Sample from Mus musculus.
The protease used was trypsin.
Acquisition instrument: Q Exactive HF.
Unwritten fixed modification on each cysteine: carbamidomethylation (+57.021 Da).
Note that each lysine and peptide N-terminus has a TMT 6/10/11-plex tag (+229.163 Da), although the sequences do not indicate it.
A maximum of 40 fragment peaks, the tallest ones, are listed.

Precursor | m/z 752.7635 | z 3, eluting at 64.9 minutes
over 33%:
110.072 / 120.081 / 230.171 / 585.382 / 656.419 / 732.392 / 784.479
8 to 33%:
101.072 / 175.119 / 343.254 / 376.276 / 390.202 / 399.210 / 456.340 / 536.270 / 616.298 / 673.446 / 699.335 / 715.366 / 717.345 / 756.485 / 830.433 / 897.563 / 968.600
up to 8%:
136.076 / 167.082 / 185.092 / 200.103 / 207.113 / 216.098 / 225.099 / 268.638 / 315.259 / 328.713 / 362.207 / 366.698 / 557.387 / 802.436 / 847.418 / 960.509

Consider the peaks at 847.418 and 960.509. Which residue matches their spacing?
It works out to 113.091, which fits leucine or isoleucine (L/I) (residue mass 113.084).

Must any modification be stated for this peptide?
No.

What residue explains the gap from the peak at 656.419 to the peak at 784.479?
Observed difference: 128.060. Matching residue: glutamine (Q). Residue mass: 128.059.

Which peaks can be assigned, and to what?
175.12  y1
399.21  y3
536.27  y4
268.64  y4^2+
732.39  y6
366.70  y6^2+
847.42  y7
960.51  y8
343.25  b1
456.34  b2
585.38  b3
656.42  b4
784.48  b5
897.56  b6
968.60  b7
715.37  y6-NH3
315.26  a1
557.39  a3
756.49  a5
200.10  internal AQ
216.10  internal TGG
225.10  internal HS
101.07  Imm-Q
110.07  Imm-H
230.17  intact tag

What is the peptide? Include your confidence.
#1 LLEAQIATGGIIDPVHSHR: secure, 99%